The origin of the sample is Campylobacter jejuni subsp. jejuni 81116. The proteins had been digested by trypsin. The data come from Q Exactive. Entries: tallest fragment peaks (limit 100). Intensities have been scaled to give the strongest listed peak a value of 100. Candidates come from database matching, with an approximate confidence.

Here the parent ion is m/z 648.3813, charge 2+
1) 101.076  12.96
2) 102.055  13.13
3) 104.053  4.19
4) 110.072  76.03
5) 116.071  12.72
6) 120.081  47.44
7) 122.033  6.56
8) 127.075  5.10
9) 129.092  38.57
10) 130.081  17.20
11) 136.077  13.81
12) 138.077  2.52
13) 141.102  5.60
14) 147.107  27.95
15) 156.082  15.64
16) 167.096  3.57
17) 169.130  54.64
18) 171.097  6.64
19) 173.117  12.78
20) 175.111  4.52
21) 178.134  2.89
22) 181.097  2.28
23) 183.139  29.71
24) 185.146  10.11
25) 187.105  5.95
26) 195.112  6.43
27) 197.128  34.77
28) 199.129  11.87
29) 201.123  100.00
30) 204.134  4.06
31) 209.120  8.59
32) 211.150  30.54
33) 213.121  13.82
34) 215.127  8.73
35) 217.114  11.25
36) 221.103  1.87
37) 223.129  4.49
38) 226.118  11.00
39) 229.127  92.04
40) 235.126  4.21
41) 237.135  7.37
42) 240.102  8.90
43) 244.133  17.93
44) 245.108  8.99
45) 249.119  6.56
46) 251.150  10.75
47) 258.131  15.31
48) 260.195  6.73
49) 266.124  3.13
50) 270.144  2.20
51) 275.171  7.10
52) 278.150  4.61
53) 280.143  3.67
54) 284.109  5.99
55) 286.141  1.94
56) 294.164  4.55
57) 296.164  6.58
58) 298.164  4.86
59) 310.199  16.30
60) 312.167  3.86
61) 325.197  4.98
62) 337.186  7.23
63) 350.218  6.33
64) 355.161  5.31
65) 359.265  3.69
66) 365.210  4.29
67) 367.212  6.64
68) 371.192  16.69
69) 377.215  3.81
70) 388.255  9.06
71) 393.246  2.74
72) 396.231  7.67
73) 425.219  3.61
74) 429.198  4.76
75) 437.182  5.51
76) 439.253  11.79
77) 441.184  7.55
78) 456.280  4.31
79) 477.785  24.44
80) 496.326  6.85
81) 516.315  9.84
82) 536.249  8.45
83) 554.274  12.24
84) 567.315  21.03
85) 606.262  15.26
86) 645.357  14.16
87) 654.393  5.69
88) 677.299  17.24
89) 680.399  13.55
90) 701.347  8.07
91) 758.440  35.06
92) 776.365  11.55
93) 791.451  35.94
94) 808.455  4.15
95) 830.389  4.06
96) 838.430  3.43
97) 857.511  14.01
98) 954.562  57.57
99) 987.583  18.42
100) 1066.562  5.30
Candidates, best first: {"DLLPVLEQIQK": "confident, 99%"}
Explained intensity: 25%
Bond coverage: 7 of 10
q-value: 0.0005
Protein match: Chaperonin GroEL (groEL, A8FMS6)
Residues: 231-241
Organism: Campylobacter jejuni
Precursor neutral mass: 1294.748 Da
Order taken from the database: D1-L3, Q10-K11
What each peak is: 102.055 immonium E, 201.123 a2, 275.171 y2, 371.192 int(LEQ), 388.255 y3, 439.253 b4, 477.785 y8++, 516.315 y4, 567.315 int(PVLEQ), 645.357 y5, 680.399 int(PVLEQI), 758.440 y6, 857.511 y7, 954.562 y8